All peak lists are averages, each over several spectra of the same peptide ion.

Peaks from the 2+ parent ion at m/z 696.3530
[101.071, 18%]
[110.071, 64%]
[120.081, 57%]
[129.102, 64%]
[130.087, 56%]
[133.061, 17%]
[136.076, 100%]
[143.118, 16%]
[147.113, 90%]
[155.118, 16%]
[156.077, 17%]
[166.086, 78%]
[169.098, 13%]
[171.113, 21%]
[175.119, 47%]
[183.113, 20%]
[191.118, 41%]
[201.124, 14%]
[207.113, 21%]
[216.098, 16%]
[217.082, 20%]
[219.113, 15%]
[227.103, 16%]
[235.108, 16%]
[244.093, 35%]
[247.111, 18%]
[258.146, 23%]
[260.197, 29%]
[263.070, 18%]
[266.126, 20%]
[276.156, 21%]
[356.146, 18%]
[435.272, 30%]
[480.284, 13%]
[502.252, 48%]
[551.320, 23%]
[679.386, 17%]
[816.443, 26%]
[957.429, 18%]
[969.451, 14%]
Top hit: VM(+15.99)DTLHQAGYLK
Assignment confidence: firm, 99%
Elemental formula: C61H98N16O19S
Calculated monoisotopic mass: 1390.6915 Da
Explained intensity: 46%
Bonds covered: 8 of 11
Species: Escherichia coli
Peak annotations: 101.071 (Imm-Q) | 110.071 (Imm-H) | 129.102 (y1-H2O) | 130.087 (y1-NH3) | 136.076 (Imm-Y) | 147.113 (y1) | 183.113 (b2-CH4SO) | 219.113 (a2) | 247.111 (b2) | 260.197 (y2) | 480.284 (y4) | 551.320 (y5) | 679.386 (y6) | 816.443 (y7) | 969.451 (b9)

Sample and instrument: Origin (species): Escherichia coli. The data were collected using HCD fragmentation.